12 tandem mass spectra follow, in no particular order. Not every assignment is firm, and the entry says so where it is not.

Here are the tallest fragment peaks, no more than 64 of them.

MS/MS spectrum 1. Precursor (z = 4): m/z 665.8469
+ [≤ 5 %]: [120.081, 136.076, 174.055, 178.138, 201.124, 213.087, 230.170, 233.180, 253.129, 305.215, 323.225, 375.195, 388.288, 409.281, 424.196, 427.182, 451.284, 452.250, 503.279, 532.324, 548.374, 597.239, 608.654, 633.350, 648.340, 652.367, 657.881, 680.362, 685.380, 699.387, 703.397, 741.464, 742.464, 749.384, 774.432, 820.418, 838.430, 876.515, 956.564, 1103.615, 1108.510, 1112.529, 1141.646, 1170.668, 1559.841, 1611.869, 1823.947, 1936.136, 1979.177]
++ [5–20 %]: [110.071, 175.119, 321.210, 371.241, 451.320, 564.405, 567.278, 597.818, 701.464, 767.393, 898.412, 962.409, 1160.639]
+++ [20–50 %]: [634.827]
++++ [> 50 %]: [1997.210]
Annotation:
- Imm-H, 110.07
- cleaved tag, 305.22
- int PDVD, 427.18
- y1, 451.32
- b1, 452.25
- b2-CH4SO, 503.28
- y2, 564.41
- b2, 567.28
- a3, 652.37
- b3, 680.36
- y3, 701.46
- b4-CH4SO, 703.40
- b4-H2O, 749.38
- b4, 767.39
- b5-CH4SO, 774.43
- b5-H2O, 820.42
- b5, 838.43
- y6, 1103.62
- y7, 1160.64
Interpretation: (+304.21)-M(+15.99)DISAPDVDVHGPDW(+3.99)HLK(+304.21)
How sure: probable
Theoretical neutral mass: 2659.3561 Da | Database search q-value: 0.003 | Organism: Mus musculus

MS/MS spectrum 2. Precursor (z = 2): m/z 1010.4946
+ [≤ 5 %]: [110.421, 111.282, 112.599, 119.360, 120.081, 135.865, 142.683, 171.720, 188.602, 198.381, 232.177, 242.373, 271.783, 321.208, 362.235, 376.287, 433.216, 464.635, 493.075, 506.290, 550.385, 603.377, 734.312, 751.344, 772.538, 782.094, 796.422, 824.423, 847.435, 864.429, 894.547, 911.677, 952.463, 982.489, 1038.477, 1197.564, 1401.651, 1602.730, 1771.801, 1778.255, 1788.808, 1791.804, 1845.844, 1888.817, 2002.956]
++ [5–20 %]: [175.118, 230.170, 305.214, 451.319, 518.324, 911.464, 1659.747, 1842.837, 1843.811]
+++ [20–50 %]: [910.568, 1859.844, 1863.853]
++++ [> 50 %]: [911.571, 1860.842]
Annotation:
- Imm-F, 120.08
- y1, 175.12
- cleaved tag, 305.21
- b1, 362.24
- y5, 433.22
- b3, 506.29
- y9-NH3, 734.31
- y9, 751.34
- a7, 796.42
- b7, 824.42
- y10, 864.43
- b8, 911.46
- b9, 982.49
- y12, 1038.48
- b20, 1845.84
Interpretation: (+304.21)-GGSGGGFSASSLGGGFGGGSR
How sure: probable
Theoretical neutral mass: 2018.9731 Da | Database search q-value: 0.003 | Organism: Homo sapiens

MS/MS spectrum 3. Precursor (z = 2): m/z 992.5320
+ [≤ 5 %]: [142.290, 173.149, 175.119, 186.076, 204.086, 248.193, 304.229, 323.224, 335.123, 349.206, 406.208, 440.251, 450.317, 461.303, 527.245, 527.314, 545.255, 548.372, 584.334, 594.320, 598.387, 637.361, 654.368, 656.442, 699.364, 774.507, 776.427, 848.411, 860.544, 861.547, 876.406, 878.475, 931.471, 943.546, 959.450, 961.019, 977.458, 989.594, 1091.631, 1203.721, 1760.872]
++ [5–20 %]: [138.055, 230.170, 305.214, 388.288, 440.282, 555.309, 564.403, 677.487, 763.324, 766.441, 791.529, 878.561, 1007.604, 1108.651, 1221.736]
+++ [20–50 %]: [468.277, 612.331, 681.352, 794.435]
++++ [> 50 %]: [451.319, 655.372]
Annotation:
- cleaved tag, 305.21
- a1, 440.28
- y1, 451.32
- b1, 468.28
- a2, 527.31
- b2, 555.31
- y2, 564.40
- a3, 584.33
- b3-H2O, 594.32
- b3, 612.33
- y3, 677.49
- b4, 763.32
- y4-NH3, 774.51
- y4, 791.53
- a5, 848.41
- y5-H2O, 860.54
- b5, 876.41
- y5, 878.56
- b6-H2O, 959.45
- b6, 977.46
- y6-H2O, 989.59
- y6, 1007.60
- y7-NH3, 1091.63
- y7, 1108.65
- y8-H2O, 1203.72
- y8, 1221.74
Interpretation: [+304.2071]-YSGC[+47.9847]LTESNLIK[+304.2071]
How sure: uncertain

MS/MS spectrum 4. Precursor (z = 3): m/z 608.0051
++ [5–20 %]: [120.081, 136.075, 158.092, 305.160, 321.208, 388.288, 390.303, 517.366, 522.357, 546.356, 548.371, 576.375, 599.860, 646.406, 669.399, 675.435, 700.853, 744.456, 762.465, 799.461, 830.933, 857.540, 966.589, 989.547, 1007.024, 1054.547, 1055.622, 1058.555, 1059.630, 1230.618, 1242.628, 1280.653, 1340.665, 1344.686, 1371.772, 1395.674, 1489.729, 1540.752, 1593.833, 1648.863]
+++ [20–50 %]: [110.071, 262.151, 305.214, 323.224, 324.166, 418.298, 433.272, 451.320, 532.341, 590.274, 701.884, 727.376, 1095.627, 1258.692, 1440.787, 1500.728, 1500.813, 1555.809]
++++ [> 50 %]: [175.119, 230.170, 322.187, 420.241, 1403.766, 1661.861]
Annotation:
- Imm-F, 120.08
- Imm-Y, 136.08
- y1-NH3, 158.09
- y1, 175.12
- y2-NH3, 305.16
- cleaved tag, 305.21
- y2, 322.19
- b1, 420.24
- y8++, 701.88
- y5, 727.38
- b3, 966.59
- b4, 1095.63
- b5, 1258.69
- b6, 1371.77
- b7, 1500.81
Interpretation: (+304.21)-N(+0.98)NK(+304.21)EYLEFR
How sure: secure
Theoretical neutral mass: 1820.9918 Da | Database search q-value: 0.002 | Organism: Mus musculus

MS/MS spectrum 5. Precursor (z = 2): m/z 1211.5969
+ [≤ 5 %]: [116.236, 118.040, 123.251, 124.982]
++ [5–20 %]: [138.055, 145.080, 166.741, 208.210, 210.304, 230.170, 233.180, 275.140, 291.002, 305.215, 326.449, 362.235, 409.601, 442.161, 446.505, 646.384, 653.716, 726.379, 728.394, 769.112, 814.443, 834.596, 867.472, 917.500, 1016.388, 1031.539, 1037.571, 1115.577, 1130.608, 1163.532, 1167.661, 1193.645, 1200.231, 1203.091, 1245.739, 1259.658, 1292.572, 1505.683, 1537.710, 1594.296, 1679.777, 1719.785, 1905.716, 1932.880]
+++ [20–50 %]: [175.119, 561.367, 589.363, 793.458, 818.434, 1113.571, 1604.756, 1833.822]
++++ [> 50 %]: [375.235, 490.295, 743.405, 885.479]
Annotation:
- y1, 175.12
- cleaved tag, 305.22
- b1, 362.24
- y3, 375.24
- b2, 490.30
- a3, 561.37
- b3, 589.36
- b4, 646.38
- y7-NH3, 726.38
- y7, 743.41
- y8, 814.44
- b6, 818.43
- y9-H2O, 867.47
- y9, 885.48
- b7, 917.50
- b8, 1031.54
- b9-NH3, 1113.57
- b9, 1130.61
- y11, 1163.53
- precursor-NH3++, 1203.09
- b10, 1259.66
- y12, 1292.57
- y14, 1505.68
- b12, 1537.71
- y15, 1604.76
- b14, 1679.78
- y16, 1719.79
- y18, 1833.82
- y19, 1932.88
Interpretation: (+304.21)-GQVGGDVNVEM(+31.99)DAAPGVDLSR
How sure: probable
Theoretical neutral mass: 2421.1767 Da | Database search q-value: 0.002

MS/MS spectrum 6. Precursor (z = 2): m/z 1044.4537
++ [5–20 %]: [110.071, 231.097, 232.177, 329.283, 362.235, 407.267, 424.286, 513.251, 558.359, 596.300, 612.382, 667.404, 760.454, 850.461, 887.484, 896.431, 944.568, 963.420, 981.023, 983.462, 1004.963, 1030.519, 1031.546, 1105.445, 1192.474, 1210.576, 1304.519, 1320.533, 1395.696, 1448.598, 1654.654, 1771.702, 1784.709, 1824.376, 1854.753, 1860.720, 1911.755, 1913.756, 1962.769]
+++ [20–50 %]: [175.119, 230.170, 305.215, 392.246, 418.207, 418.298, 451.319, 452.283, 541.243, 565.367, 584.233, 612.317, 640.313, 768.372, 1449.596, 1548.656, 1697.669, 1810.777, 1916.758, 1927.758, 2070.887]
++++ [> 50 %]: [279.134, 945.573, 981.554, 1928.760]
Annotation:
- y2, 279.13
- cleaved tag, 305.22
- b1, 392.25
- y3-NH3, 418.21
- a2, 513.25
- b2, 541.24
- y4, 584.23
- a3, 612.32
- b3, 640.31
- b4, 768.37
- b5, 896.43
- b6, 983.46
- y9, 1105.45
- y10, 1192.47
- y11, 1320.53
- y12, 1448.60
Interpretation: [+304.2071]-SC[+45.9877]VQQSSGFTEC[+45.9877]RPY
How sure: probable
Organism: Mus musculus

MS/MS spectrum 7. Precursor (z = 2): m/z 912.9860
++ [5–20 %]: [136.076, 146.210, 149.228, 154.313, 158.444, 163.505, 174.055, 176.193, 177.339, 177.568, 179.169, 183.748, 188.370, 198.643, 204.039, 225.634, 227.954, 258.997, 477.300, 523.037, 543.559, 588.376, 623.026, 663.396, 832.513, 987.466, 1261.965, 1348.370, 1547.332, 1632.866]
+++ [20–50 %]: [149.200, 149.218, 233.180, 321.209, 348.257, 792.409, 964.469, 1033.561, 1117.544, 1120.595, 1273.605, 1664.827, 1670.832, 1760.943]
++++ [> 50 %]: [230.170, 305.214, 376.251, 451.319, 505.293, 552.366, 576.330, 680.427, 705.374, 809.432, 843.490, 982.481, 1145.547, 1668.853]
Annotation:
- Imm-Y, 136.08
- cleaved tag, 305.21
- a1, 348.26
- b1, 376.25
- y1, 451.32
- a2, 477.30
- b2, 505.29
- y2, 552.37
- b3, 576.33
- y3-NH3, 663.40
- y3, 680.43
- b4, 705.37
- b5, 792.41
- y4, 843.49
- b6-H2O, 964.47
- b6, 982.48
- y5, 1033.56
- a7, 1117.54
- y6, 1120.60
- b7, 1145.55
- b8, 1273.61
Interpretation: (+304.21)-AEAESW(+3.99)YQTK(+304.21)
How sure: probable
Theoretical neutral mass: 1823.9551 Da | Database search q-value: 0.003

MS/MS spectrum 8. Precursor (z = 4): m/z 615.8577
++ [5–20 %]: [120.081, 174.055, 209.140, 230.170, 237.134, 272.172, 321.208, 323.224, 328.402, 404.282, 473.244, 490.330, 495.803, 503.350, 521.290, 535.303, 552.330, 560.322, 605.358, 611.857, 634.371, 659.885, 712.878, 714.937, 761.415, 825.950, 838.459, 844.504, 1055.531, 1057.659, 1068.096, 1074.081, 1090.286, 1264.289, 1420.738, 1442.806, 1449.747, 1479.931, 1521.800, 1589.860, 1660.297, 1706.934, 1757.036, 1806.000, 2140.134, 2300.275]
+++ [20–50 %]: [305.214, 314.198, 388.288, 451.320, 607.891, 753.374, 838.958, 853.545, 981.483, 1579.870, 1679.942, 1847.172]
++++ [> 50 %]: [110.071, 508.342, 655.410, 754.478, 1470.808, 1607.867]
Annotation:
- Imm-H, 110.07
- Imm-F, 120.08
- int HV-CO, 209.14
- int HV, 237.13
- cleaved tag, 305.21
- y1, 451.32
- y2-H2O, 490.33
- y6++, 495.80
- y2, 508.34
- b2, 535.30
- int DGK(+304.21), 605.36
- y3, 655.41
- b3, 753.37
- y4, 754.48
- y5, 853.55
- b5, 981.48
- a7, 1442.81
- b7, 1470.81
- y8, 1479.93
- a8, 1579.87
- b8-H2O, 1589.86
- b8, 1607.87
- b9, 1706.93
- b10, 1806.00
Interpretation: (+304.21)-TEW(+31.99)LDGK(+304.21)HVVFGK(+304.21)
How sure: probable
Theoretical neutral mass: 2459.3994 Da | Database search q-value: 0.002 | Organism: Mus musculus

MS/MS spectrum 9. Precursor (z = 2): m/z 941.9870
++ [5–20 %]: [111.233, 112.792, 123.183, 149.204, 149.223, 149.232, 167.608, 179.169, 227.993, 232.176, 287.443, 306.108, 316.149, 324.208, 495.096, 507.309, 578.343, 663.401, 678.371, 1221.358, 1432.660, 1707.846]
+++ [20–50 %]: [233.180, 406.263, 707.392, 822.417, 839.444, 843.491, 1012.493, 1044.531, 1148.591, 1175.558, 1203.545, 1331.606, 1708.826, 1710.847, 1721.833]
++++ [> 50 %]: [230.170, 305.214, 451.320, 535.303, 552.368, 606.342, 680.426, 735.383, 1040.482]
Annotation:
- cleaved tag, 305.21
- int SW(+31.99), 306.11
- b1, 406.26
- y1, 451.32
- a2, 507.31
- b2, 535.30
- y2, 552.37
- a3, 578.34
- b3, 606.34
- y3-NH3, 663.40
- y3, 680.43
- a4, 707.39
- b4, 735.38
- b5, 822.42
- y4, 843.49
- a6, 1012.49
- b6, 1040.48
- y5-NH3, 1044.53
- y6, 1148.59
- a7, 1175.56
- b7, 1203.55
- b8, 1331.61
- b9, 1432.66
Interpretation: (+304.21)-TEAESW(+31.99)YQTK(+304.21)
How sure: probable
Theoretical neutral mass: 1881.9606 Da | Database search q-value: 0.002

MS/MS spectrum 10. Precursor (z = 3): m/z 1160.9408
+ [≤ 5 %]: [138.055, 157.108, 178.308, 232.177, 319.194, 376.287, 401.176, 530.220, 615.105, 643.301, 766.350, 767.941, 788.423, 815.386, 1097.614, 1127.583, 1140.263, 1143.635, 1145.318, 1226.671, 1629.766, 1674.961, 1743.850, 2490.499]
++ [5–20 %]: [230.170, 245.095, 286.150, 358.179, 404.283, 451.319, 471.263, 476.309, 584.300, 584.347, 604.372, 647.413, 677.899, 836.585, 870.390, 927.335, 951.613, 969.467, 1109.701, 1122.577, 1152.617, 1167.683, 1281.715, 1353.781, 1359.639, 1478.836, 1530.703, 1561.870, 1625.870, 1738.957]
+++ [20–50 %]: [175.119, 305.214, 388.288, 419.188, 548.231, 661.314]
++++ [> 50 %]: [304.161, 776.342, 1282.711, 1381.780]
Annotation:
- y1-H2O, 157.11
- y1, 175.12
- int PM[+15.9949], 245.10
- y2-H2O, 286.15
- y2, 304.16
- cleaved tag, 305.21
- int PM[+15.9949]I, 358.18
- a1, 376.29
- y3-H2O, 401.18
- b1, 404.28
- y3, 419.19
- int PM[+15.9949]IL, 471.26
- b3++, 476.31
- y4-H2O, 530.22
- y4, 548.23
- int K[+304.2071]C[+47.9847], 584.30
- b5++, 584.35
- int GNK[+304.2071], 604.37
- y5-H2O, 643.30
- y5, 661.31
- y6, 776.34
- y11++, 815.39
- b2, 836.59
- y7, 927.34
- b3, 951.61
- b5, 1167.68
- b6, 1282.71
- a7, 1353.78
- y8, 1359.64
- b7, 1381.78
- b8, 1478.84
- y10, 1530.70
- b9-CH4SO, 1561.87
- b9, 1625.87
- y11, 1629.77
- b10-CH4SO, 1674.96
- b10, 1738.96
Interpretation: [+304.2071]-VK[+304.2071]DTDDVPM[+15.9949]ILVGNK[+304.2071]C[+47.9847]DLEDER
How sure: outside chance

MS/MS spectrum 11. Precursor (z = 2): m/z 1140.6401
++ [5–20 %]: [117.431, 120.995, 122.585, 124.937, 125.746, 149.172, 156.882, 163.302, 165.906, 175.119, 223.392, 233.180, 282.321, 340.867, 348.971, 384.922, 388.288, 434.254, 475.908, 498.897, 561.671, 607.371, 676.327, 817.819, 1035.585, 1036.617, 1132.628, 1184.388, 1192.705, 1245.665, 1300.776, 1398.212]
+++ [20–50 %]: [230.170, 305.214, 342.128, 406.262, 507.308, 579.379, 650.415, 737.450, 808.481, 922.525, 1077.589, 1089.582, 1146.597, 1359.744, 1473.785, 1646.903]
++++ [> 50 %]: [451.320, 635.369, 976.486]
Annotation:
- cleaved tag, 305.21
- int PED, 342.13
- b1, 406.26
- y1, 451.32
- b2, 507.31
- y2, 579.38
- a3, 607.37
- b3, 635.37
- y3, 650.42
- y4, 737.45
- y5, 808.48
- y6, 922.53
- b6, 976.49
- b7, 1089.58
- b8, 1146.60
- b9, 1245.67
Interpretation: (+304.21)-TTQPEDLGVLNASAQK(+304.21)
How sure: secure
Theoretical neutral mass: 2279.2618 Da | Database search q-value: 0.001 | Organism: Mus musculus

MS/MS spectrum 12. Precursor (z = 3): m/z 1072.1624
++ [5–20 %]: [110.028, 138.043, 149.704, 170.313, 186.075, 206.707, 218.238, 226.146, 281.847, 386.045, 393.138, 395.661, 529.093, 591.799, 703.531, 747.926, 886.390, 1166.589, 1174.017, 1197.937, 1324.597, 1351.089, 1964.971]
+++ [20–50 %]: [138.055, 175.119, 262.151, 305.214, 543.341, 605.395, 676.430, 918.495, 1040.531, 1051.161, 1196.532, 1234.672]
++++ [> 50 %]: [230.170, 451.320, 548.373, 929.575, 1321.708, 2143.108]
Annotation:
- cleaved tag, 305.21
- int SC[+45.9877]R, 393.14
- y1, 451.32
- y8++, 543.34
- y2, 548.37
- y3, 605.40
- y4, 676.43
- b6, 918.50
- y7, 929.58
- b8, 1196.53
- y9, 1234.67
- y10, 1321.71
- b9, 1324.60
Interpretation: [+304.2071]-GAVRDDC[+45.9877]EQM[+15.9949]TGLC[+45.9877]SC[+45.9877]RPGVAGPK[+304.2071] via the M+2 peak
How sure: probable
Organism: Mus musculus

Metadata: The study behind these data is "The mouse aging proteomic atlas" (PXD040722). Organism of origin: Mus musculus. Cleaved with trypsin. Instrument for these spectra: Orbitrap Fusion Lumos.